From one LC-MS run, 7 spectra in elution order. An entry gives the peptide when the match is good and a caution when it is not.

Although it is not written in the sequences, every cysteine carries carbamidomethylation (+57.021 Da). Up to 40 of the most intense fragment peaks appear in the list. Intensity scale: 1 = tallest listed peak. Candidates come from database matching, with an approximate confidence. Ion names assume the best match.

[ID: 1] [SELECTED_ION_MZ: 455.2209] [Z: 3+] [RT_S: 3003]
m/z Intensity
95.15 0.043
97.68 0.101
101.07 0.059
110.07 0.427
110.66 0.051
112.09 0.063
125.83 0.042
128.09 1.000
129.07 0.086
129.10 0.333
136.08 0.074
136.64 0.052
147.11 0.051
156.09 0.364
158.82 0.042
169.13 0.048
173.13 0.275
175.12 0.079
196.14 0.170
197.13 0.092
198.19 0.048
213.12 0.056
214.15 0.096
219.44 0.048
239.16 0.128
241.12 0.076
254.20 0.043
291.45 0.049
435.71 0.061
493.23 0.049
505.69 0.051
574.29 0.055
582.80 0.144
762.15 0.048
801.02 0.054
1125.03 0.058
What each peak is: -
Call: not identified
Observed mass: 1362.641 Da

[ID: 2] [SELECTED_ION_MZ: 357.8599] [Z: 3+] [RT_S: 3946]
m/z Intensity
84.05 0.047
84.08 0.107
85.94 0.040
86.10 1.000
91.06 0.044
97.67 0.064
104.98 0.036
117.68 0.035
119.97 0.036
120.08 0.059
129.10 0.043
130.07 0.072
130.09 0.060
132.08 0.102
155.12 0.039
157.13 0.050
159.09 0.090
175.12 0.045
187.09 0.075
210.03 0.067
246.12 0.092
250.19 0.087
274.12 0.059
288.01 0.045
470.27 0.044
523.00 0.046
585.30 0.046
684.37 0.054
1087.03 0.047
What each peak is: -
Call: no confident match
Observed mass: 1070.558 Da

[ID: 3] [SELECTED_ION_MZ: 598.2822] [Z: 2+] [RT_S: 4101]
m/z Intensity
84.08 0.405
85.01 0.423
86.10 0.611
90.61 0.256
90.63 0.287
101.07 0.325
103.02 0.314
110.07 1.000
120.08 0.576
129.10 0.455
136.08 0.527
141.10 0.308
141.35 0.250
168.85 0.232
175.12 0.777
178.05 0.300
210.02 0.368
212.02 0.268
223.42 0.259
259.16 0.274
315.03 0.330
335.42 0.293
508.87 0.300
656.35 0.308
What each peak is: -
Call: no reliable match
Observed mass: 1194.550 Da

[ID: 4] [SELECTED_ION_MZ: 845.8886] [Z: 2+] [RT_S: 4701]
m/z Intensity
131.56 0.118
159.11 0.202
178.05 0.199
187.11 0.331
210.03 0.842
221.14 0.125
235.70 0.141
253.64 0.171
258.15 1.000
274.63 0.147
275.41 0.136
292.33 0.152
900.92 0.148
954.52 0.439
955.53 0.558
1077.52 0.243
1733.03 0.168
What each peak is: -
Call: unknown
Observed mass: 1689.763 Da

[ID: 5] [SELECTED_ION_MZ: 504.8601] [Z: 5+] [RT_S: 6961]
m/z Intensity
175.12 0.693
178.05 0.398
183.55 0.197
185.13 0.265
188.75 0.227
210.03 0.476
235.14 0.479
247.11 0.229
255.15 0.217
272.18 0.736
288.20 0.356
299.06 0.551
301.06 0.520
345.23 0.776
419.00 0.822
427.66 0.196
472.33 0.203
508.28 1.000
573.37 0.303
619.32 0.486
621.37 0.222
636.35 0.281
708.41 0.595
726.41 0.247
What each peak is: -
Call: unknown
Observed mass: 2519.264 Da

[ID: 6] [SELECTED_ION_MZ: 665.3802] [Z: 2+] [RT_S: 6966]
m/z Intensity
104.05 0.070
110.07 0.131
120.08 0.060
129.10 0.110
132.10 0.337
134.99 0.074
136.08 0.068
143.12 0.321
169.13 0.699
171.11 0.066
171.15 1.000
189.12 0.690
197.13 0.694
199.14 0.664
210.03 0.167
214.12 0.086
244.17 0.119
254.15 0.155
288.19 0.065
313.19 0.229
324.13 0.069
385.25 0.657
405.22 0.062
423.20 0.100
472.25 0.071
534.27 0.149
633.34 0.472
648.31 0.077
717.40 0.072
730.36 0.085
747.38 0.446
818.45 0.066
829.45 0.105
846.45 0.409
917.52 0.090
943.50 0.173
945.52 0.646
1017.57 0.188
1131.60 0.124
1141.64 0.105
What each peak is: -
Call: not identified
Observed mass: 1328.746 Da

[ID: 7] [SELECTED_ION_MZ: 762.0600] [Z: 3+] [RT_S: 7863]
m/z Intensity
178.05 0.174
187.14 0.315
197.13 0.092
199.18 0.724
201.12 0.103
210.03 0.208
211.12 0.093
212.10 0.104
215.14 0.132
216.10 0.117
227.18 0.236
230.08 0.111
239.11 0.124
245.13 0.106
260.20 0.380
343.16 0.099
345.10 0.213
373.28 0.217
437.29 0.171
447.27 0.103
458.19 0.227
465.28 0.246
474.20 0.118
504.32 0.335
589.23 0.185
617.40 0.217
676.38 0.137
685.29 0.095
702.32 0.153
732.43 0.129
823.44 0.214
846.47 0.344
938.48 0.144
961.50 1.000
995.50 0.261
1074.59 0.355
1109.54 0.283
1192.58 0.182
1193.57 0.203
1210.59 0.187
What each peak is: -
Call: unknown
Observed mass: 2283.158 Da

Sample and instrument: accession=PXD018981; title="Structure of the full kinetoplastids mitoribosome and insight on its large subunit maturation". Species in the dataset: Leishmania tarentolae and Trypanosoma cruzi cruzi. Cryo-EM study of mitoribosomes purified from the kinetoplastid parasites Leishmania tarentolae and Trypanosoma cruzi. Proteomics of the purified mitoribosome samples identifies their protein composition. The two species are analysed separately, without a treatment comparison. The protein sample was treated with trypsin for digestion. These spectra were measured on Q Exactive.